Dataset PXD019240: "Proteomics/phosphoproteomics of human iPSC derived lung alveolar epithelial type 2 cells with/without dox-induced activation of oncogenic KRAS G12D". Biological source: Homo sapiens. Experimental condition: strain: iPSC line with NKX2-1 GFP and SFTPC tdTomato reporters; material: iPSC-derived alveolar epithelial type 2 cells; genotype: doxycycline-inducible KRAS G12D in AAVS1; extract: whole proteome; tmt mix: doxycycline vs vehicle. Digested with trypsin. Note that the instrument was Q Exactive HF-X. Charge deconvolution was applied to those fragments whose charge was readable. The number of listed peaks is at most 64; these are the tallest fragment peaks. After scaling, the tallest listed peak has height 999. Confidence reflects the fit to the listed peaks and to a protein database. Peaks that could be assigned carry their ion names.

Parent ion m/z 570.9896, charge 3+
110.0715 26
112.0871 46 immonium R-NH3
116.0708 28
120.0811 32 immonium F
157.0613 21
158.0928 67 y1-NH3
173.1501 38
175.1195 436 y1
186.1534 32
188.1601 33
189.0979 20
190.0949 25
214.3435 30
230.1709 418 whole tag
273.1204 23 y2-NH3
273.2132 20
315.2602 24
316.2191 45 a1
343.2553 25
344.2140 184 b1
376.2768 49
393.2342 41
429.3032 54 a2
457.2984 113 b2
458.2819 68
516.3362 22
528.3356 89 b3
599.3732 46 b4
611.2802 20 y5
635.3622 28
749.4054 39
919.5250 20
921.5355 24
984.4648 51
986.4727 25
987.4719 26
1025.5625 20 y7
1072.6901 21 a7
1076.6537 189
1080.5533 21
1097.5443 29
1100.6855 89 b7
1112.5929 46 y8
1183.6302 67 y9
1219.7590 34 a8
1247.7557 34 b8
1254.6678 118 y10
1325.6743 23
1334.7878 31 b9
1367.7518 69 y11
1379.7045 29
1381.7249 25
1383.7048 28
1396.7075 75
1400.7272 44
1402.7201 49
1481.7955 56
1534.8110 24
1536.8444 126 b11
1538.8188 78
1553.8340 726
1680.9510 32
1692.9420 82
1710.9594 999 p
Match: [TMT6plex]-NIAASGK[TMT6plex]FSSDR (prob. 0.99)
Modified residues: a TMT 6/10/11-plex tag on the N-terminus and a TMT 6/10/11-plex tag on K7
Elemental formula: C68[13C]8H125N19[15N]2O23
Monoisotopic mass: 1709.9466 Da
Intensity explained: 59%
Cleavages seen: 9 of 11
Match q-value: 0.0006
Species: Homo sapiens
Neutral mass: 1709.947 Da